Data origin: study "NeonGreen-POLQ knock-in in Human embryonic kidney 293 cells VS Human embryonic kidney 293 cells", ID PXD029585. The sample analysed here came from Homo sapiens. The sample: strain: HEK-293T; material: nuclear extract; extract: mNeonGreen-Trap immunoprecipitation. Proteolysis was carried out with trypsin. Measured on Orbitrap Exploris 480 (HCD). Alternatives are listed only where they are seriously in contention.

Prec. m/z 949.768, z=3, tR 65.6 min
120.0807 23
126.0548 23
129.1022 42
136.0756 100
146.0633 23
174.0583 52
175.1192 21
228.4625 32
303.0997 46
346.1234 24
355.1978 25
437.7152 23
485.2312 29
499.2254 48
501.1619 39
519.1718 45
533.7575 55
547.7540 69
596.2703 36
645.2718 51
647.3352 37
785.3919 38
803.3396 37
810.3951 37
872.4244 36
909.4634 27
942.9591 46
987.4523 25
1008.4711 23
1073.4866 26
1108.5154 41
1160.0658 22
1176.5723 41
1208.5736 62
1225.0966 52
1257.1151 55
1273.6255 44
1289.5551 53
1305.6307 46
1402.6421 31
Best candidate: [Acetyl]-METDLAEMPEKGALSSQDSPHFQEK
Estimated probability: 0.90
Mods: acetylation on the N-terminus
Calculated monoisotopic mass: 2846.2739 Da
Species: Homo sapiens
Neutral mass: 2846.282 Da
Order not fixed by the main ion series: T3-D4, A6-E7, P9-A13, S15-Q17, P20-K25
Ions assigned: immonium F at 120.0807, y1-H2O at 129.1022, a1 at 146.0633, b1 at 174.0583, b2 at 303.0997, int ETD at 346.1234, int PEK at 355.1978, y8-H2O(2+) at 485.2312, b4-H2O at 501.1619, b4 at 519.1718, y6 at 785.3919, y7 at 872.4244, y17(2+) at 942.9591, y8 at 987.4523, y18(2+) at 1008.4711, y20(2+) at 1108.5154, y11 at 1289.5551, y12 at 1402.6421